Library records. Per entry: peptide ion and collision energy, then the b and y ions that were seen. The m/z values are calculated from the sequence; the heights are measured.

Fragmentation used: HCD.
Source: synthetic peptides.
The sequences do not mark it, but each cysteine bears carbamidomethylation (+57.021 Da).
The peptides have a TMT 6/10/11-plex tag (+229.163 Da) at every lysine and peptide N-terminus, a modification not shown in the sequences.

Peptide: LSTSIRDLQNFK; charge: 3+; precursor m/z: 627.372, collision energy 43
262.176 2 "y2 2+"
343.254 58 "b1"
376.276 100 "y1"
430.286 38 "b2"
444.279 13 "b6 2+"
501.793 39 "b7 2+"
523.344 53 "y2"
531.334 34 "b3"
558.335 5 "b8 2+"
575.333 6 "y7 2+"
618.366 83 "b4"
622.364 9 "b9 2+"
631.875 5 "y8 2+"
637.387 55 "y3"
675.391 4 "y9 2+"
679.385 14 "b10 2+"
725.914 6 "y10 2+"
731.450 23 "b5"
752.920 5 "b11 2+"
765.446 22 "y4"
769.430 20 "y11 2+"
878.530 13 "y5"
993.557 10 "y6"
1002.578 4 "b7"
1115.662 2 "b8"
1243.721 3 "b9"

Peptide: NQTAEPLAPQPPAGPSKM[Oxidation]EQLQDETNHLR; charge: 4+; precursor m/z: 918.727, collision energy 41
175.119 10 "y1"
288.203 2 "y2"
344.213 8 "b1"
425.262 3 "y3"
472.272 14 "b2"
539.305 3 "y4"
573.319 21 "b3"
627.315 2 "y10 2+"
640.353 5 "y5"
644.357 31 "b4"
769.395 19 "y6"
773.399 100 "b5"
870.452 14 "b6"
884.422 6 "y7"
983.536 25 "b7"
1012.481 6 "y8"
1054.573 21 "b8"
1125.565 5 "y9"
1166.596 11 "b28 3+"
1253.623 4 "y10"
1382.666 3 "y11"

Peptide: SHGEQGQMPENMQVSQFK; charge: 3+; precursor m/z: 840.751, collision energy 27
376.276 37 "y1"
384.696 5 "b5 2+"
413.206 5 "b6 2+"
477.236 79 "b7 2+"
523.344 42 "y2"
542.756 37 "b8 2+"
651.403 21 "y3"
655.803 5 "b10 2+"
712.825 42 "b11 2+"
718.874 42 "y10 2+"
738.435 100 "y4"
768.384 11 "b5"
778.345 42 "b12 2+"
784.394 5 "y11 2+"
825.405 5 "b6"
837.503 53 "y5"
842.374 53 "b13 2+"
891.909 26 "b14 2+"
935.425 5 "b15 2+"
953.464 26 "b7"
965.562 26 "y6"
1084.504 63 "b8"
1096.602 11 "y7"
1210.645 5 "y8"
1436.740 16 "y10"

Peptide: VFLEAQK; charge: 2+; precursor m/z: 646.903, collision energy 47
329.239 100 "b1"
376.276 37 "y1"
476.307 56 "b2"
504.334 14 "y2"
575.371 18 "y3"
589.391 18 "b3"
704.414 7 "y4"
718.434 22 "b4"
789.471 5 "b5"
817.498 4 "y5"
964.567 3 "y6"

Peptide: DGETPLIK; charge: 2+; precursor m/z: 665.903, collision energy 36
345.197 37 "b1"
350.252 1 "y4 2+"
376.276 84 "y1"
402.219 8 "b2"
489.360 32 "y2"
531.261 69 "b3"
602.444 9 "y3"
632.309 74 "b4"
699.497 100 "y4"
729.362 4 "b5"
800.544 33 "y5"
842.446 49 "b6"
929.587 2 "y6"
955.530 40 "b7"
986.608 30 "y7"

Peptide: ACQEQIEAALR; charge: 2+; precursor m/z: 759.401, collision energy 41
175.119 100 "y1"
288.203 11 "y2"
301.207 41 "b1"
359.240 10 "y3"
430.277 58 "y4"
461.238 44 "b2"
559.320 13 "y5"
589.297 43 "b3"
672.404 10 "y6"
718.339 59 "b4"
800.462 18 "y7"
846.398 90 "b5"
929.505 10 "y8"
959.482 17 "b6"
1057.564 7 "y9"
1088.524 21 "b7"
1159.562 10 "b8"
1217.594 11 "y10"
1230.599 3 "b9"

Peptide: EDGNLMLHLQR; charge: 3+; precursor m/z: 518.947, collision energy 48
175.119 37 "y1"
277.164 14 "y4 2+"
303.178 18 "y2"
359.213 18 "b1"
416.262 36 "y3"
474.240 43 "b2"
531.261 39 "b3"
553.320 26 "y4"
645.304 100 "b4"
666.405 17 "y5"
758.388 20 "b5"
797.445 6 "y6"
889.429 4 "b6"

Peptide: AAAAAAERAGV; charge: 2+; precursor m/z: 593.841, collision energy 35
118.086 11 "y1"
175.108 20 "y2"
246.145 12 "y3"
301.207 75 "b1"
372.244 61 "b2"
402.246 50 "y4"
443.282 52 "b3"
471.272 77 "b8 2+"
506.790 14 "b9 2+"
514.319 71 "b4"
531.289 5 "y5"
535.301 20 "b10 2+"
585.356 100 "b5"
602.326 15 "y6"
656.393 81 "b6"
673.363 15 "y7"
744.400 35 "y8"
785.435 54 "b7"
815.437 40 "y9"
886.474 67 "y10"

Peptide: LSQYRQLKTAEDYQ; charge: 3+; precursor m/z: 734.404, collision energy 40
147.076 100 "y1"
310.140 32 "y2"
343.254 57 "b1"
430.286 37 "b2"
439.258 30 "b5 2+"
503.288 8 "b6 2+"
558.345 62 "b3"
559.830 3 "b7 2+"
721.408 23 "b4"
788.982 5 "b9 2+"
824.501 3 "b10 2+"
877.509 8 "b5"
889.022 5 "b11 2+"
929.978 8 "y13 2+"
946.536 22 "b12 2+"
1083.552 5 "y7"
1118.652 10 "b7"
1196.636 2 "y8"

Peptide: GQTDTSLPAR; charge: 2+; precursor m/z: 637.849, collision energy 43
175.119 99 "y1"
246.156 5 "y2"
287.192 27 "b1"
343.209 48 "y3"
415.250 28 "b2"
456.293 13 "y4"
516.298 14 "b3"
543.325 13 "y5"
631.325 81 "b4"
644.373 100 "y6"
732.373 27 "b5"
759.400 8 "y7"
819.405 63 "b6"
860.447 11 "y8"
932.489 22 "b7"
988.506 5 "y9"
1029.541 3 "b8"
1100.578 10 "b9"

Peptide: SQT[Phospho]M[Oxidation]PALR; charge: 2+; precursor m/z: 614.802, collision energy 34
175.119 86 "y1"
288.203 11 "y2"
317.202 22 "b1"
445.261 25 "b2"
456.293 100 "y4"
603.328 50 "y5"
626.275 9 "b3"
773.310 11 "b4"

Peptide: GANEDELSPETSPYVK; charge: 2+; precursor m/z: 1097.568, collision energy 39
287.192 18 "b1"
358.229 21 "b2"
376.276 99 "y1"
472.272 17 "b3"
475.344 43 "y2"
601.314 16 "b4"
638.407 11 "y3"
716.341 100 "b5"
735.460 82 "y4"
822.492 27 "y5"
845.384 80 "b6"
923.540 27 "y6"
958.468 61 "b7"
1045.500 51 "b8"
1149.635 39 "y8"
1236.667 12 "y9"
1271.595 10 "b10"
1459.675 10 "b12"
1478.794 6 "y11"

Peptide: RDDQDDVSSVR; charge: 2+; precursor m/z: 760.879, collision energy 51
175.119 100 "y1"
274.187 8 "y2"
361.219 10 "y3"
386.271 16 "b1"
430.209 36 "b5 2+"
448.251 7 "y4"
487.722 55 "b6 2+"
501.298 12 "b2"
547.320 43 "y5"
616.325 33 "b3"
662.347 14 "y6"
744.384 5 "b4"
859.411 11 "b5"
974.438 19 "b6"

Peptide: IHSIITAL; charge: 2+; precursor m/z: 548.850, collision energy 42
132.102 16 "y1"
203.139 17 "y2"
304.187 2 "y3"
340.718 27 "b4 2+"
343.254 38 "b1"
397.260 3 "b5 2+"
480.313 52 "b2"
567.345 100 "b3"
680.429 30 "b4"
793.513 5 "b5"